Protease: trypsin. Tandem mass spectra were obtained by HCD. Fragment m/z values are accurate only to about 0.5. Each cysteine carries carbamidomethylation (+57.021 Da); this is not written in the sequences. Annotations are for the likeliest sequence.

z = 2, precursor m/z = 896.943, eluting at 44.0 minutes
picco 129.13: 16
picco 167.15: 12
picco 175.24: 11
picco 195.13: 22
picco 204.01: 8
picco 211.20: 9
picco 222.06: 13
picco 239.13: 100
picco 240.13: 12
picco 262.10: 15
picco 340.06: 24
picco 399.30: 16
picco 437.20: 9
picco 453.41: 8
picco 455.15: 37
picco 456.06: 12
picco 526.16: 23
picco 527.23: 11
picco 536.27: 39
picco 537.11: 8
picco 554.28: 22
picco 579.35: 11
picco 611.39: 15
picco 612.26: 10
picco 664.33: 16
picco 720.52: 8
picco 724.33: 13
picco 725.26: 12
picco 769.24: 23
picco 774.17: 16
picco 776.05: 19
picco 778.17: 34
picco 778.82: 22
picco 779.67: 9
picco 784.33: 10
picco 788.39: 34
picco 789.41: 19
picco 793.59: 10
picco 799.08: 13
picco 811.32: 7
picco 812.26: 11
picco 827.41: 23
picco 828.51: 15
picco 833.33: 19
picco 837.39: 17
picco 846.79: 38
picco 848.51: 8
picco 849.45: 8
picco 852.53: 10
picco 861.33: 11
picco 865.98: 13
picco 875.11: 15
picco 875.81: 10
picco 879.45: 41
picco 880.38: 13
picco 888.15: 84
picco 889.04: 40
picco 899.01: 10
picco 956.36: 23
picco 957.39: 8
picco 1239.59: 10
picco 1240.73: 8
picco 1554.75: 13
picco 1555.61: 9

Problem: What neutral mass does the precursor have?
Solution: A neutral mass of 1791.871 Da follows from (m/z − 1.00728) × 2.

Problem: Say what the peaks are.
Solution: [(175.24, "y(1) +R"), (262.10, "y(2) +S"), (399.30, "y(3) +H"), (536.27, "y(4) +H"), (664.33, "y(5) +Q"), (827.41, "y(6) +Y"), (956.36, "y(7) +E"), (1239.59, "y(10) +GLL"), (1554.75, "y(13) +TDV"), (778.17, "y(13)++"), (846.79, "y(14)++ +H"), (239.13, "b(2) +TH"), (340.06, "b(3) +T"), (455.15, "b(4) +D"), (554.28, "b(5) +V"), (724.33, "b(7) +GL"), (837.39, "b(8) +L"), (222.06, "b(2)-NH3"), (437.20, "b(4)-H2O"), (211.20, "a(2)"), (611.39, "b(6) or y(10)-H2O++"), (888.15, "prec-H2O++"), (456.06, "b(4) iso1"), (537.11, "y(4) iso1"), (828.51, "y(6) iso1"), (957.39, "y(7) iso1"), (1555.61, "y(13) iso1")]

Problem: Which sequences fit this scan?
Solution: THTDVGLLEYQHHSR 99%